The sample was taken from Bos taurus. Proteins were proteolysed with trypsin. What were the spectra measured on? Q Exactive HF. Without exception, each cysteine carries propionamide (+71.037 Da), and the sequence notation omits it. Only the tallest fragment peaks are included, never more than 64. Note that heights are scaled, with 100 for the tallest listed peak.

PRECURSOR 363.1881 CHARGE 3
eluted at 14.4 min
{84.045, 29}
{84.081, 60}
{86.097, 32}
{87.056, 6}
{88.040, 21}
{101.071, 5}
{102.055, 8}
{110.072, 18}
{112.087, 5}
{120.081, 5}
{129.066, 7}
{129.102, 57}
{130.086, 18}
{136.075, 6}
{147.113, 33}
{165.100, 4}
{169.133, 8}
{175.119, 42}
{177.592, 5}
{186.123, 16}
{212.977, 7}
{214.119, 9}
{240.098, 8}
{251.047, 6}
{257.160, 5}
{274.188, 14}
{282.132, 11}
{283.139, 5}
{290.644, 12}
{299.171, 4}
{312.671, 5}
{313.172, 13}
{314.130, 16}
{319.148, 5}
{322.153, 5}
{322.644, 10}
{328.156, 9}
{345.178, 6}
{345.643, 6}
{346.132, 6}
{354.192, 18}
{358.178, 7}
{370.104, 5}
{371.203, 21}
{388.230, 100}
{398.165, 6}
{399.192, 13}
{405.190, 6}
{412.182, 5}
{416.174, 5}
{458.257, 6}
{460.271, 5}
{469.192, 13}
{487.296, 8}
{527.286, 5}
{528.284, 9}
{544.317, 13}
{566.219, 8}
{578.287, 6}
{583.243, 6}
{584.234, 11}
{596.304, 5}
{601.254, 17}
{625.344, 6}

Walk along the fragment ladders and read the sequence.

Precursor at m/z 363.1881 and 3+, hence neutral mass 1086.542 Da.

Series: y; read from: C-terminus; start: water plus a proton (19.018):
y1 175.119: +156.101 = R
y2 274.188: +99.069 = V
y3 388.230: +114.042 = N
y4 487.296: +99.066 = V
y5 544.317: +57.021 = G
Going from the last y ion to the whole peptide (MH+): 543.23 = a stretch of undetermined residues

b-ion series, N-terminus onward, starting at 1.007 (a proton):
b 416.174: +415.167 = a stretch of undetermined residues
b 601.254: +185.080 = tentatively A + N, or G + Q, order unknown

Given the precursor mass, the b ion at 416.174 and the y ion at 544.317 break bonds that are 128.07 apart: Q

Sequence with mass gaps: <415.167>QGVNVR.

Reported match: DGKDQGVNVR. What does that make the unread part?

415.167 Da is DGKD, whose residues add up to 415.170.
The whole peptide comes to 1086.542 Da, against 1086.542 measured.

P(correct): 99%
Assigned peaks: 84.045 imm(Q-NH3) | 84.081 imm(K-NH3) | 87.056 imm(N) | 88.040 a1+ | 101.071 imm(Q) | 112.087 imm(R-NH3) | 175.119 y1+ | 257.160 y2-NH3+ | 274.188 y2+ | 283.139 b3-H2O+ | 371.203 y3-NH3+ | 388.230 y3+ | 398.165 b4-H2O+ | 416.174 b4+ | 458.257 y8++ | 487.296 y4+ | 527.286 y5-NH3+ | 544.317 y5+ | 583.243 b6-H2O+ | 584.234 b6-NH3+ | 601.254 b6+